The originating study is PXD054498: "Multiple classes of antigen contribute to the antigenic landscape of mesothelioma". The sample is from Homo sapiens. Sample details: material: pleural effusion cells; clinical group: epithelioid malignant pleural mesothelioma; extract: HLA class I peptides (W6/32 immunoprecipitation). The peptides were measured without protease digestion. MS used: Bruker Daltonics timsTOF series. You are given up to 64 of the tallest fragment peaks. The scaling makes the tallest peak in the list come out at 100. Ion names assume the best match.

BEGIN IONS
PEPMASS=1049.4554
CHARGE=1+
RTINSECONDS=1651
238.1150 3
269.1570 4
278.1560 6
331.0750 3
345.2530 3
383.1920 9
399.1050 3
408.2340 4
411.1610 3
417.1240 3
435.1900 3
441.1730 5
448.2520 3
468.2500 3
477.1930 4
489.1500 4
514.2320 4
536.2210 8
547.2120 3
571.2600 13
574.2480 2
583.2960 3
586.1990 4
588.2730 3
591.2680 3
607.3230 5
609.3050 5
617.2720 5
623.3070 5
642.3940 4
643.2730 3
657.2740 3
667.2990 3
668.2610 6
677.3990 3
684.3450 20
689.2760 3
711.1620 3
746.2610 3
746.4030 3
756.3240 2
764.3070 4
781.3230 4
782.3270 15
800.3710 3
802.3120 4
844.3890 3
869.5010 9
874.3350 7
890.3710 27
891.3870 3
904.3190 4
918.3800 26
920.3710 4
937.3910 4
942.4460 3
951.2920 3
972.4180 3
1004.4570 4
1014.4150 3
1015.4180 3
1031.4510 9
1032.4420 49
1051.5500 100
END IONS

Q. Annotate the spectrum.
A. 269.1570 (y(2)); 383.1920 (y(3)); 514.2320 (y(4)); 571.2600 (y(5)); 684.3450 (y(6)); 536.2210 (b(5)); 667.2990 (b(6)); 781.3230 (b(7)); 918.3800 (b(8)); 782.3270 (y(7)-NH3); 764.3070 (b(7)-NH3); 890.3710 (a(8)); 1031.4510 (parent-H2O); 1032.4420 (parent-NH3); 891.3870 (a(8) isotope)

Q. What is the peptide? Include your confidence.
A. SYDLGMNHL (confidence 0.99)

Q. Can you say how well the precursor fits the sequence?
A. Calculation gives m/z 1049.4721, hence an error of -15.9 ppm.

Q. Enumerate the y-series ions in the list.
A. y2, y3, y4, y5 and y6.